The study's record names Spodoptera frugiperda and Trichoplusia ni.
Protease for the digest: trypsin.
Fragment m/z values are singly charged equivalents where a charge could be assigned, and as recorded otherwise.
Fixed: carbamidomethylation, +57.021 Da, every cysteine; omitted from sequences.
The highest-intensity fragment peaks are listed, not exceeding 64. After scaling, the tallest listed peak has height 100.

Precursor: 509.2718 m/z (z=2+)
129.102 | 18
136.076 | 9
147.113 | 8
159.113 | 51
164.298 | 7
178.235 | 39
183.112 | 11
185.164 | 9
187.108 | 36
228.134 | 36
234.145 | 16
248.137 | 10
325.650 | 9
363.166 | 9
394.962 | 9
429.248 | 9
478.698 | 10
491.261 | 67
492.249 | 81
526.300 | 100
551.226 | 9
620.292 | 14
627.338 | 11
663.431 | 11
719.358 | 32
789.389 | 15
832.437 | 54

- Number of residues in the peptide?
  Number of residues: 9.

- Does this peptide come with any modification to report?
  No reportable modification.

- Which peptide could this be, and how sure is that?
  LNYTPPANK (confidence 98%)

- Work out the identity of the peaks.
  m/z 147.113: y1
m/z 429.248: y4
m/z 526.300: y5
m/z 627.338: y6
m/z 228.134: b2
m/z 492.249: b4
m/z 129.102: y1-H2O
m/z 136.076: Y immonium

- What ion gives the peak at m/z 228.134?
  m/z 228.134 = b2; the first 2 residues (LN), charge 1+.

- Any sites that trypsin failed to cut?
  The peptide contains none.

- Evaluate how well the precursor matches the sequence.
  The m/z should be 509.2718 in theory, so the error is 0.0 ppm.

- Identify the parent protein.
  SFRICE_003723 (SFRICE_003723, A0A2H1WY88, Spodoptera frugiperda), residues 1043 to 1051 (shared; other genes: 2).